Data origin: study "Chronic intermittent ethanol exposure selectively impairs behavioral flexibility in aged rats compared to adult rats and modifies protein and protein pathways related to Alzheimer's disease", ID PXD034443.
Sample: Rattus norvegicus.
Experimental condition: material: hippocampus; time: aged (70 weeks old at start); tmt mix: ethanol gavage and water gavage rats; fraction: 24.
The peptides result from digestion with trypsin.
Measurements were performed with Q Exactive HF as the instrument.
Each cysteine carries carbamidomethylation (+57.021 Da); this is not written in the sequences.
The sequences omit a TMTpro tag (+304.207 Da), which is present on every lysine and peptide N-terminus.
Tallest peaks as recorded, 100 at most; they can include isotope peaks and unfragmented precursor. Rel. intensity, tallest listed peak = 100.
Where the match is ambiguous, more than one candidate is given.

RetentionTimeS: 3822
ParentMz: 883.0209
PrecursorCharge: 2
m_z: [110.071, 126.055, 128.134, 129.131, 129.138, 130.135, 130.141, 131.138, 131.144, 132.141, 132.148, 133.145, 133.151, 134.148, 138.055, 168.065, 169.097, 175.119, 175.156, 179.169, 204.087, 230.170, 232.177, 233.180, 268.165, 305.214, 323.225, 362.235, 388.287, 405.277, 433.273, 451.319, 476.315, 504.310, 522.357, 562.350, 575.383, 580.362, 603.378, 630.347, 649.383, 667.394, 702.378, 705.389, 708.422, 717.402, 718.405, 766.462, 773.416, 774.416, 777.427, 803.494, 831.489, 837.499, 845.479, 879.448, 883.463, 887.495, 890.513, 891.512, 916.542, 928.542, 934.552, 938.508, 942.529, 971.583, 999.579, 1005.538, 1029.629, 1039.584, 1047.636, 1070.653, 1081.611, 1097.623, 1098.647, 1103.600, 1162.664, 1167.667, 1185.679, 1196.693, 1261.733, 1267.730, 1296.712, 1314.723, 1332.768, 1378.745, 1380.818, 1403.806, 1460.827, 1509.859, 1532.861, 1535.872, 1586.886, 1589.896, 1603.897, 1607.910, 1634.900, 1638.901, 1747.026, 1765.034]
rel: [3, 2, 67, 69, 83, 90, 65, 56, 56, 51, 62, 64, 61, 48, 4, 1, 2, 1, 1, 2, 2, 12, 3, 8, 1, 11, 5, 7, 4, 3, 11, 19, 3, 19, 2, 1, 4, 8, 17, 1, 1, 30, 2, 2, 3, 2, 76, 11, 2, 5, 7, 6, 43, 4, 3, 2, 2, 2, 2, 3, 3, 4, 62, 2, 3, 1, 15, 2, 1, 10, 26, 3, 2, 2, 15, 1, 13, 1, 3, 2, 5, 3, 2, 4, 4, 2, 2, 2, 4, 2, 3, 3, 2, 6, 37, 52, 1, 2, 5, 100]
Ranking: {"GAAVDLPAVSEK": 0.99}
Modifications: only the fixed ones
Molecular formula: C66[13C]14H135N15[15N]4O24
Monoisotopic mass: 1764.0278 Da
Bond coverage: 11 of 11
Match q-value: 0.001
Precursor neutral mass: 1764.027 Da
Specificity: one end was not made by the enzyme
Fragment ions:
- 128.134: reporter
- 129.131: reporter
- 129.138: reporter
- 130.135: reporter
- 130.141: reporter
- 131.138: reporter
- 131.144: reporter
- 132.141: reporter
- 132.148: reporter
- 133.145: reporter
- 133.151: reporter
- 134.148: reporter
- 169.097: internal PA
- 268.165: internal PAV
- 305.214: tag ion
- 362.235: b1
- 405.277: a2
- 433.273: b2
- 451.319: y1
- 476.315: a3
- 504.310: b3
- 562.350: y2-H2O
- 575.383: a4
- 580.362: y2
- 603.378: b4
- 649.383: y3-H2O
- 667.394: y3
- 718.405: b5
- 766.462: y4
- 803.494: a6
- 831.489: b6
- 837.499: y5
- 916.542: y6-H2O
- 928.542: b7
- 934.552: y6
- 971.583: a8
- 999.579: b8
- 1029.629: y7-H2O
- 1047.636: y7
- 1070.653: a9
- 1098.647: b9
- 1162.664: y8
- 1167.667: b10-H2O
- 1185.679: b10
- 1261.733: y9
- 1296.712: b11-H2O
- 1314.723: b11
- 1332.768: y10
- 1403.806: y11
- 1765.034: precursor